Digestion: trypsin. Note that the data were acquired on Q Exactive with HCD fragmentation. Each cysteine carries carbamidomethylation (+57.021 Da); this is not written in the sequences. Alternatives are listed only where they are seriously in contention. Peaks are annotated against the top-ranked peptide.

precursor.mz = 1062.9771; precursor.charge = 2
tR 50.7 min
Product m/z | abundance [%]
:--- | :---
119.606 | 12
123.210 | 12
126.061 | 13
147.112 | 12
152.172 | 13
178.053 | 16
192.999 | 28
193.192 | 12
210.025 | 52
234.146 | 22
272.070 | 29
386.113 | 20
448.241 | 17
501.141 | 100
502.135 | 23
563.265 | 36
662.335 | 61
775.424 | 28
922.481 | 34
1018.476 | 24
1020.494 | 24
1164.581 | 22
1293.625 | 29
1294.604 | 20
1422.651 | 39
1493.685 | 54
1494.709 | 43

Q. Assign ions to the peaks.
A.
* 147.112 = y1
* 234.146 = y2
* 448.241 = y4
* 563.265 = y5
* 662.335 = y6
* 775.424 = y7
* 922.481 = y8
* 1164.581 = y10
* 1293.625 = y11
* 1422.651 = y12
* 1493.685 = y13
* 272.070 = b2-18
* 386.113 = b3-18
* 501.141 = b4-18

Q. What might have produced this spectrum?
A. ECNDLAEENQFIVDDVSK - 0.99

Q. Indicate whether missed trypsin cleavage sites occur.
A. Missed cleavages: none.